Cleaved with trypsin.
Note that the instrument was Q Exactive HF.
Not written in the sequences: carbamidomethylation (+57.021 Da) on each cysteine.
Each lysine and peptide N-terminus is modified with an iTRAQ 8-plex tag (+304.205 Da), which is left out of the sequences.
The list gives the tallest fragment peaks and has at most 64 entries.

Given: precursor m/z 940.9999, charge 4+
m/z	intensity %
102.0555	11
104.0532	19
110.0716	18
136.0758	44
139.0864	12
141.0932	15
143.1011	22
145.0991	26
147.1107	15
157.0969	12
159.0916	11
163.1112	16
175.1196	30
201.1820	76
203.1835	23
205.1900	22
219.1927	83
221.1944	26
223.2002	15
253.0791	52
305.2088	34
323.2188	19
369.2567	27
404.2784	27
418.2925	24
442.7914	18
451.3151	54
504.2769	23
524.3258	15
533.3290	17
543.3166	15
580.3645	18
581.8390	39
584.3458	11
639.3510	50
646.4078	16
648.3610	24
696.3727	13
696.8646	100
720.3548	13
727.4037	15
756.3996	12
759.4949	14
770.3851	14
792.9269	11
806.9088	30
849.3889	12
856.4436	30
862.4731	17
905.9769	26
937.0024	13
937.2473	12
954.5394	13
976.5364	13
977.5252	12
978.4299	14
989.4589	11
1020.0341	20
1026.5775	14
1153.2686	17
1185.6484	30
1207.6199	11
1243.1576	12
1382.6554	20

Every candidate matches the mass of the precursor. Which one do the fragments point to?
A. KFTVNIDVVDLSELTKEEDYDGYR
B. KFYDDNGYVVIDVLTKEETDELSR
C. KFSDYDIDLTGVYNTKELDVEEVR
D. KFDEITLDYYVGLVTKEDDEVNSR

KFYDDNGYVVIDVLTKEETDELSR, labeled B.

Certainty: very high, 99%
Annotated peaks:
102.0555: immonium E
136.0758: immonium Y
175.1196: y1
369.2567: b1++
442.7914: b2++
504.2769: y4
524.3258: b3++
581.8390: b4++
639.3510: b5++
696.3727: b6++
696.8646: y9-H2O++
720.3548: y6
756.3996: y10++
849.3889: y7
862.4731: y12++
976.5364: y14++
978.4299: y8
1185.6484: y18++